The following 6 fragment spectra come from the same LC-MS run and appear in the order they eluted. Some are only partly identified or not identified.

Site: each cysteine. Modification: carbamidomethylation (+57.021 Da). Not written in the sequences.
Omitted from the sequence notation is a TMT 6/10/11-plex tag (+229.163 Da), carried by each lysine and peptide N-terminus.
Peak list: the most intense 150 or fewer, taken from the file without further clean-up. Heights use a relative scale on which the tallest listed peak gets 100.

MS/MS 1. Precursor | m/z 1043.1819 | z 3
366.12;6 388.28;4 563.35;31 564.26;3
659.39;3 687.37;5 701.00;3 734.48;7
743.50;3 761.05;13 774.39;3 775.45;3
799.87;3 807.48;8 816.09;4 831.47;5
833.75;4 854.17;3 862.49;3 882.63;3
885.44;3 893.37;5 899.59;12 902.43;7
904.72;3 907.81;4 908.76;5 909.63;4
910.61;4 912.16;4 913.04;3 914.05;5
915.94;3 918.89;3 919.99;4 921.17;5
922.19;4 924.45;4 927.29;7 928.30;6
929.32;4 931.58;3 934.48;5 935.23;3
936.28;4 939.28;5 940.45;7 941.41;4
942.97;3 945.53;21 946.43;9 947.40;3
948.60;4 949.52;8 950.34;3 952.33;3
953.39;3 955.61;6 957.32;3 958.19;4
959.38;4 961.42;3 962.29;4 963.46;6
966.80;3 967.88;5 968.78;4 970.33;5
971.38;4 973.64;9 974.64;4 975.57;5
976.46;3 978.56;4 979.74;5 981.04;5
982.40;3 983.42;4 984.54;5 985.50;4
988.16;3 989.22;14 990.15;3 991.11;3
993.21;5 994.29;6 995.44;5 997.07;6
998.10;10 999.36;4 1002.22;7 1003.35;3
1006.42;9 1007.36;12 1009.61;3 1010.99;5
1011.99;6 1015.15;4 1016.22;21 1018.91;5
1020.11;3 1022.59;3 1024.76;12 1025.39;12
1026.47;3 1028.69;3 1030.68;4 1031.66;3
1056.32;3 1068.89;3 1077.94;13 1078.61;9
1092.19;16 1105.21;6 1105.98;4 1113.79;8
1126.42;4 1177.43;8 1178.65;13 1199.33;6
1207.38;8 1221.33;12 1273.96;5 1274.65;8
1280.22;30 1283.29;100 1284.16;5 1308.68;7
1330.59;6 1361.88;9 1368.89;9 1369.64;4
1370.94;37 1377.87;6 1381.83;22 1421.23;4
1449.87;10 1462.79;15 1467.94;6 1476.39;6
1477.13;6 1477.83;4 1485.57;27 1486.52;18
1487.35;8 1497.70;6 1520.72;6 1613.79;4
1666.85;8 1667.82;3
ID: no reliable match
Neutral mass: 3126.524 Da

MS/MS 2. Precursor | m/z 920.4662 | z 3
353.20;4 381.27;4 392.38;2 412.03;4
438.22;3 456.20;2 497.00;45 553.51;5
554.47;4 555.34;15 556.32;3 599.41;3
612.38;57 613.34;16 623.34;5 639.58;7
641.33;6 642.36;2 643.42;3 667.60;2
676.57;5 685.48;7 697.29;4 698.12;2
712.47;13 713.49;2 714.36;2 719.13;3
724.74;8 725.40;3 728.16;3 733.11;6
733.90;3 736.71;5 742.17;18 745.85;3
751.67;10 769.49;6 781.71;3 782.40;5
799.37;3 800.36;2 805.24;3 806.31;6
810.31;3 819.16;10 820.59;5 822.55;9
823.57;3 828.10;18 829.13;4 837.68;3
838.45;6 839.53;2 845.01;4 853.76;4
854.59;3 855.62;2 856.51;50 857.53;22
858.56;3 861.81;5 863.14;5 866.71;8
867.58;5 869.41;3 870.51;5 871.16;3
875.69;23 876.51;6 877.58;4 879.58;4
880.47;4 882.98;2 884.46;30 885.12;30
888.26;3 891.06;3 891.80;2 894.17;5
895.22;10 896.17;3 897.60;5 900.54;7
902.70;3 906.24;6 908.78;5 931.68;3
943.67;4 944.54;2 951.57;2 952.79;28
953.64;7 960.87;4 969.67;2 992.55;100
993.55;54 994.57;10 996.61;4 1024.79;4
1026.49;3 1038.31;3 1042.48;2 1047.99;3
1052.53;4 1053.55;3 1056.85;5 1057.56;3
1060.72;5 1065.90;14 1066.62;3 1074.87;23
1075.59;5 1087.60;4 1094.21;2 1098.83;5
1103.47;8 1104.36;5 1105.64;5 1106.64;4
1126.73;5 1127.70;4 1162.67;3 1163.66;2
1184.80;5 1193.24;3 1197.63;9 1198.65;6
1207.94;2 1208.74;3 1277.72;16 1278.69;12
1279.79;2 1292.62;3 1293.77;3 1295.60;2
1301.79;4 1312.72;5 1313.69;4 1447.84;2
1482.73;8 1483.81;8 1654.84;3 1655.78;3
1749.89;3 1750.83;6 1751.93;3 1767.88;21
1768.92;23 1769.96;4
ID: GFPGPPGSTGP(+15.99)P(+15.99)GPPGLPGLP(+15.99)GPMGMR
Posterior probability: 0.15
Other possibilities: GFPGPPGSTGP(+15.99)PGPP(+15.99)GLPGLP(+15.99)GPMGMR, probability 0.10
Same sequence; the site is what is uncertain.
Neutral mass: 2758.377 Da
Matched peaks, assuming the first: 685.48 b_5 | 782.40 b_6 | 856.51 y_8-H2O | 857.53 y_8-H2O isotope | 866.71 b_17++ | 1197.63 b_11 | 1295.60 y_13

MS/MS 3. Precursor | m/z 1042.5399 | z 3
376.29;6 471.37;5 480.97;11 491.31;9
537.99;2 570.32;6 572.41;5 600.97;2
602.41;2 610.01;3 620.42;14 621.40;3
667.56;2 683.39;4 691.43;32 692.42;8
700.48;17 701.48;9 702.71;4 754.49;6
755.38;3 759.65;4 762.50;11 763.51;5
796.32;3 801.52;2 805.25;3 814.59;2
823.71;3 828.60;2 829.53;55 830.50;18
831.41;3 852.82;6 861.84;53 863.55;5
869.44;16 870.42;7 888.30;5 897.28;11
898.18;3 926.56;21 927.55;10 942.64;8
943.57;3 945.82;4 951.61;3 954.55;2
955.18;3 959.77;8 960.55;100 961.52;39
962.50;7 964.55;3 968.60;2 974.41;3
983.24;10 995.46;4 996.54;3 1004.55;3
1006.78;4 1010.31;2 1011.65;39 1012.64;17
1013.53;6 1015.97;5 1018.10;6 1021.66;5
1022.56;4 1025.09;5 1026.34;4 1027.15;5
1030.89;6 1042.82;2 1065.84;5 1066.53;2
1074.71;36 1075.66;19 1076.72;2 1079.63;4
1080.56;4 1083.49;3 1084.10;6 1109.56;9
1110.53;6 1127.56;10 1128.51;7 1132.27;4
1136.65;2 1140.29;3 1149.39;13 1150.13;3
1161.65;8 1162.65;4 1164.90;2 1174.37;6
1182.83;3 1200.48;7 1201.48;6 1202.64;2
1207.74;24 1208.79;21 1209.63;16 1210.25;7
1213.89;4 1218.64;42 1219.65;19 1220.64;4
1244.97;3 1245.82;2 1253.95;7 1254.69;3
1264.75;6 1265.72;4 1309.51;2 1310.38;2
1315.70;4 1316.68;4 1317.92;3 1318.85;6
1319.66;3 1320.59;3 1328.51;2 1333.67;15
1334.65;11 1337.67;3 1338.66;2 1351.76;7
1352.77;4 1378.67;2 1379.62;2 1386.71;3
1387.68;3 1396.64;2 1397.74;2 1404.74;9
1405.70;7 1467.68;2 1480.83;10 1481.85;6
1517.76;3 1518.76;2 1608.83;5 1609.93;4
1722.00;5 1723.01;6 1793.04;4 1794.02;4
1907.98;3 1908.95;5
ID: LQTQEPLPAGSEQLAN(+0.98)GSNPTAAEDK
Posterior probability: 0.90
Other possibilities: LQTQEPLPAGSEQLANGSN(+0.98)PTAAEDK, probability 0.05
Same sequence; the site is what is uncertain.
PTMs: deamidation on N16
Error: +1.6 ppm
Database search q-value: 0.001
Neutral mass: 3124.598 Da
Matched peaks, assuming the first: 376.29 y_1 | 471.37 b_2 | 480.97 y_7++ | 491.31 y_2 | 572.41 b_3 | 602.41 y_3-H2O | 620.42 y_3 | 621.40 y_3 isotope | 691.43 y_4 | 692.42 y_4 isotope | 700.48 b_4 | 701.48 b_4 isotope | 762.50 y_5 | 763.51 y_5 isotope | 829.53 b_5 | 830.50 b_5 isotope | 861.84 b_14++ | 863.55 y_6 | 897.28 b_15++ | 926.56 b_6 | 927.55 b_6 isotope | 942.64 y_7-H2O | 954.55 b_16++ | 960.55 y_7 | 961.52 y_7 isotope | 983.24 b_17++ | 1011.65 a_7 | 1021.66 b_7-H2O | 1022.56 b_7-H2O isotope | 1074.71 y_8 or b_19-H2O++ | 1136.65 b_8 | 1149.39 y_21++ | 1161.65 y_9 | 1162.65 y_9 isotope | 1207.74 b_9 | 1208.79 b_9 isotope | 1218.64 y_10 | 1219.65 y_10 isotope | 1264.75 b_10 | 1265.72 b_10 isotope | 1315.70 y_11-H2O | 1316.68 y_11-NH3 | 1333.67 y_11 | 1334.65 y_11 isotope | 1351.76 b_11 | 1352.77 b_11 isotope | 1386.71 y_12-H2O | 1387.68 y_12-NH3 | 1404.74 y_12 | 1405.70 y_12 isotope | 1480.83 b_12 | 1481.85 b_12 isotope | 1517.76 y_13 | 1518.76 y_13 isotope | 1608.83 b_13 | 1609.93 b_13 isotope | 1722.00 b_14 | 1723.01 b_14 isotope | 1793.04 b_15 | 1794.02 b_15 isotope | 1907.98 b_16 | 1908.95 b_16 isotope

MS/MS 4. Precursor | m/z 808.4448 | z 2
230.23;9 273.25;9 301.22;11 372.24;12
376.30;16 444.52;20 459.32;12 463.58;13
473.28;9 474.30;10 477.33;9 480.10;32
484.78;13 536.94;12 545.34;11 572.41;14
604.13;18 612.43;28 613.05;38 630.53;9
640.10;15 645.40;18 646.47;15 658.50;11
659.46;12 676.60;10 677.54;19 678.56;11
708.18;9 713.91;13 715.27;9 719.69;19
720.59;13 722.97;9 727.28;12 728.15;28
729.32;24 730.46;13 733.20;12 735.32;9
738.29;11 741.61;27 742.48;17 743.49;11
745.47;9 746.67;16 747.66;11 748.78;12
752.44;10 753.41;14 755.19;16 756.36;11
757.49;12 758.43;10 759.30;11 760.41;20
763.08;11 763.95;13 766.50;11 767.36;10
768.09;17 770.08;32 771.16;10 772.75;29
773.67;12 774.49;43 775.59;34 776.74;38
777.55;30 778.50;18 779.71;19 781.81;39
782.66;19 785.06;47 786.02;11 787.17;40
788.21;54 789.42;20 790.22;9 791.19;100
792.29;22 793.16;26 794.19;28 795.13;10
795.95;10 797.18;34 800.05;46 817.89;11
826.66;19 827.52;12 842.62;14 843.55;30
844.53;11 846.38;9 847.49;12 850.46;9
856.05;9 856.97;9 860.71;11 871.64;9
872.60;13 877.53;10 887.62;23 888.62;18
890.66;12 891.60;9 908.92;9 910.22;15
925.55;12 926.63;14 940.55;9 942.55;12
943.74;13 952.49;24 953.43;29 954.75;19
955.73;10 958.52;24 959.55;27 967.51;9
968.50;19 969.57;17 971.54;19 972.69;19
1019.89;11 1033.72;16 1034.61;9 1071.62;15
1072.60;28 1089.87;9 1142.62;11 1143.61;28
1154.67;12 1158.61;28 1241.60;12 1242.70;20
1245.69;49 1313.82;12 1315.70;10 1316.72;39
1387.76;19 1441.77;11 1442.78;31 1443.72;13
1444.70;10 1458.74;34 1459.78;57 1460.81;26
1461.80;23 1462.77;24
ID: AASGEELALAVAER
Posterior probability: 0.85
Other possibilities: none found
PTMs: only the fixed ones
Error: -1.8 ppm
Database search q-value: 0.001
Neutral mass: 1614.875 Da
Matched peaks: 273.25 a_1 | 301.22 b_1 | 372.24 b_2 | 459.32 b_3 | 474.30 y_4 | 545.34 y_5 | 645.40 b_5 | 658.50 y_6 or y_13++ | 774.49 b_6 | 842.62 y_8 | 940.55 b_8-H2O | 958.52 b_8 | 971.54 y_9 | 1071.62 b_9 | 1142.62 b_10 | 1241.60 b_11 | 1315.70 y_13 | 1441.77 b_13

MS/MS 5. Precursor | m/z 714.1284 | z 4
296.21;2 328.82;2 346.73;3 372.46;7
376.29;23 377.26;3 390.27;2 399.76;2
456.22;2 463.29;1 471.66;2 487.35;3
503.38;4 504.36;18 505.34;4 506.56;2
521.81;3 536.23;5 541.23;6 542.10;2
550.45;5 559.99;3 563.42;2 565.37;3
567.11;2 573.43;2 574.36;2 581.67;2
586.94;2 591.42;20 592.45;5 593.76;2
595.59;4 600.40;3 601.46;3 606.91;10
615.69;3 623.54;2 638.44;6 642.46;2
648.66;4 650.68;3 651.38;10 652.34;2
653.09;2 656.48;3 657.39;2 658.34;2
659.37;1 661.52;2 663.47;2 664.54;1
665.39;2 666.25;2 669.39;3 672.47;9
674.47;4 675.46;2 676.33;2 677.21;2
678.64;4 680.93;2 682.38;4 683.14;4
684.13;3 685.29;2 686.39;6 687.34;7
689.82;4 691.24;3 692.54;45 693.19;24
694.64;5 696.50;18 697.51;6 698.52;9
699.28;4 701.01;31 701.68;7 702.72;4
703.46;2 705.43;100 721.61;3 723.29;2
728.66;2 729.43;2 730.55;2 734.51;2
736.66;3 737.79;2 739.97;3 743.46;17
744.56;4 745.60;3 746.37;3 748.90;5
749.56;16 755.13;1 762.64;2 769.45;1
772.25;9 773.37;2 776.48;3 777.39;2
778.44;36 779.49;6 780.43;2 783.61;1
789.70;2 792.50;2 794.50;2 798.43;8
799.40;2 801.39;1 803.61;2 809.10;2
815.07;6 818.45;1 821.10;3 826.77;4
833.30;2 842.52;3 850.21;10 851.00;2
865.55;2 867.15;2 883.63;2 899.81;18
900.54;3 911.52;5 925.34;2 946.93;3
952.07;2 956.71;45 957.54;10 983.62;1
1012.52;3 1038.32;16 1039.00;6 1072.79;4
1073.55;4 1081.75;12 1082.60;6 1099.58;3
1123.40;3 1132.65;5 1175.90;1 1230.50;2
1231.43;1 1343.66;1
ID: AADNQIYIAGHPAFVNYSTSQK
Posterior probability: 0.99
Other possibilities: none found
PTMs: only the fixed ones
Error: -0.6 ppm
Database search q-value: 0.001
Neutral mass: 2852.484 Da
Matched peaks: 376.29 y_1 | 377.26 y_1 isotope | 504.36 y_2 | 505.34 y_2 isotope | 591.42 y_3 | 592.45 y_3 isotope | 601.46 b_4 | 692.54 y_4 or b_11++ | 729.43 b_5 | 842.52 b_6 | 850.21 b_14++ | 899.81 b_15++ | 956.71 b_16++ | 1038.32 b_17++ | 1081.75 b_18++

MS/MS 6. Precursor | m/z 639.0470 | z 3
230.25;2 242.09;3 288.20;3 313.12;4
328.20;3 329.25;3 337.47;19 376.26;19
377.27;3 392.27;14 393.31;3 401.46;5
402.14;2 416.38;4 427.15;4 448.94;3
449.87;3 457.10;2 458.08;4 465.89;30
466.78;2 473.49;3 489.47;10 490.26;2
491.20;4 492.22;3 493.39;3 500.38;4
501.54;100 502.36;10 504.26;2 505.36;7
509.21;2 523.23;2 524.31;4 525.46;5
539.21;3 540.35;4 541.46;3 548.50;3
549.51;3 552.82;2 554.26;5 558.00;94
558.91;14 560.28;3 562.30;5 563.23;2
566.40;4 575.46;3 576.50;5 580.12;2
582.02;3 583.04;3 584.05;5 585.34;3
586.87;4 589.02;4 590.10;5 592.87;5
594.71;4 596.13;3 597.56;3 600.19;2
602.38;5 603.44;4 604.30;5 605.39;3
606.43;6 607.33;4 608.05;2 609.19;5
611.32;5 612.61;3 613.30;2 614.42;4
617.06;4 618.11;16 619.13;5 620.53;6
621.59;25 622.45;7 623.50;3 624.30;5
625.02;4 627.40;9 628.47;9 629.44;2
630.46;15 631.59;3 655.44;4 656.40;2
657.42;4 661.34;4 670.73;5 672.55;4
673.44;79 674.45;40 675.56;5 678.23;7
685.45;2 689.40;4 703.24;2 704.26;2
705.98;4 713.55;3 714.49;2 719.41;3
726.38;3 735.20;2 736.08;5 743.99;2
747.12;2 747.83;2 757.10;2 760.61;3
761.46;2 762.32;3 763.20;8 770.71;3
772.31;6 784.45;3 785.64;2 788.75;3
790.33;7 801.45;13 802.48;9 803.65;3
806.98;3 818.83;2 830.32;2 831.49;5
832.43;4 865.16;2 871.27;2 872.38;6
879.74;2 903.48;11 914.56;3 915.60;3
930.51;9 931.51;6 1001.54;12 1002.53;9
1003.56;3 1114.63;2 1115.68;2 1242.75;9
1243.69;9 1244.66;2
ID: GDVTTQVALQP(+15.99)ALK
Posterior probability: 0.70
Other possibilities: none found
Neutral mass: 1914.119 Da
Matched peaks: 337.47 y_4++ | 376.26 y_1 | 377.27 y_1 isotope | 402.14 b_2 | 465.89 b_7++ | 489.47 y_2 | 501.54 b_8++ | 558.00 b_9++ | 602.38 b_4 | 673.44 y_4 | 674.45 y_4 isotope | 801.45 y_5 | 831.49 b_6 | 914.56 y_6 | 930.51 b_7 | 931.51 b_7 isotope | 1001.54 b_8 | 1002.53 b_8 isotope | 1114.63 b_9 | 1242.75 b_10

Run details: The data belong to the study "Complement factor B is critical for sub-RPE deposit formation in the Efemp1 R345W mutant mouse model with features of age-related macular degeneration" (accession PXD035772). The sample analysed here came from Mus musculus. Digestion of the proteins employed trypsin. Mass spectrometer: Orbitrap Fusion Lumos. Fragmentation method: CID. Fragments were measured at unit resolution, so match them within 0.5 m/z.